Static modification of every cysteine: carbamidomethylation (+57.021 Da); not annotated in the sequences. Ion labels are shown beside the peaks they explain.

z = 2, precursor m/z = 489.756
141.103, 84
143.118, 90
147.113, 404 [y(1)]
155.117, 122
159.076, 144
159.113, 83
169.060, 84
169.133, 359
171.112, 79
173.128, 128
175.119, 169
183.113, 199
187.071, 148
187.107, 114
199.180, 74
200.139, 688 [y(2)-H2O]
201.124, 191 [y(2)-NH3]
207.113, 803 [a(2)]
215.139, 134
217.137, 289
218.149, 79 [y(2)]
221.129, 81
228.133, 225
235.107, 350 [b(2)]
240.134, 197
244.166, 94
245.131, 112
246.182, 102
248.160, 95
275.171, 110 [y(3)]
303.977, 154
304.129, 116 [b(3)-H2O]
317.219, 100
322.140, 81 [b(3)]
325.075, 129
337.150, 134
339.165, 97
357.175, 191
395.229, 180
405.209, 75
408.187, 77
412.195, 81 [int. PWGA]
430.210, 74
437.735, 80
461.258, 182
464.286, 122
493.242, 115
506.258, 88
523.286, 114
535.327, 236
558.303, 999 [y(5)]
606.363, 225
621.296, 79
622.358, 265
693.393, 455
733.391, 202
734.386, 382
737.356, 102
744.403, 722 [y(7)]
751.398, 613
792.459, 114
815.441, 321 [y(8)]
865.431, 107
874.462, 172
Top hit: YASVPWGAK (99%)
Monoisotopic mass: 977.4971 Da; Order not shown by the fragments: P5-W6

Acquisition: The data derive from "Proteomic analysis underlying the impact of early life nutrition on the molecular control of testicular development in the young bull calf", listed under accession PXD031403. The origin of the sample is Bos taurus. Experimental condition: material: testes parenchyma. For digestion, trypsin was used. Note that the data were acquired on Q Exactive with HCD fragmentation.